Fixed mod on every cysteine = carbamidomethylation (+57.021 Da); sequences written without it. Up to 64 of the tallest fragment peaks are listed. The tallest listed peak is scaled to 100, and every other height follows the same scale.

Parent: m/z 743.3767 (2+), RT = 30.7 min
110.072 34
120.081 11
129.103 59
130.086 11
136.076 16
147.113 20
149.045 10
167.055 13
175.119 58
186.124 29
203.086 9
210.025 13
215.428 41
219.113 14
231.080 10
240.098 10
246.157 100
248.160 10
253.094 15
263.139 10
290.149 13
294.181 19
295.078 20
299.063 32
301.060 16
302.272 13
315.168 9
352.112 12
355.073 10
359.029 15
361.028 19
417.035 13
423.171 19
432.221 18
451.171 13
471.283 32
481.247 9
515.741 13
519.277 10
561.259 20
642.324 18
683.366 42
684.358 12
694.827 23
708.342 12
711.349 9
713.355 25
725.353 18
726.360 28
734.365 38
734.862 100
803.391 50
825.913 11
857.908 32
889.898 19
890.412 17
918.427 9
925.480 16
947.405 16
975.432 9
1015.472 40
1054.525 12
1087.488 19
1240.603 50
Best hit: KWRPDLEEGEAR
Match probability: 99%
Alternatives: none found
Modified residues: none | Elemental formula: C64H100N20O21 | Intensity explained: 41% | Bonds covered: 7 of 11 | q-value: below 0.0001 | Protein match: Proteasome subunit beta (Psb4, D8LRR1) | Observed mass: 1484.739 Da | Order taken from the database: K1-R3, L6-E7, G9-E10
Identified fragments:
175.119	y1+
246.157	y2+
432.221	y4+
471.283	b3+
561.259	y5+
683.366	b5+
734.365	parent-H2O++
734.862	parent-NH3++
803.391	y7+
918.427	y8+
925.480	b7+
1015.472	y9+
1054.525	b8+
1240.603	b10+

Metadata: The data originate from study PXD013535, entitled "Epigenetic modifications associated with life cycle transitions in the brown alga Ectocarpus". The biological material was derived from Ectocarpus siliculosus. Sample conditions: strain: Ec32; material: histones from isolated nuclei; extract: acid-extracted histones, SDS-PAGE gel band, protease digest. The peptides come from proteins digested with trypsin. The peptide ions were fragmented by HCD; the mass spectrometer was Q Exactive HF-X.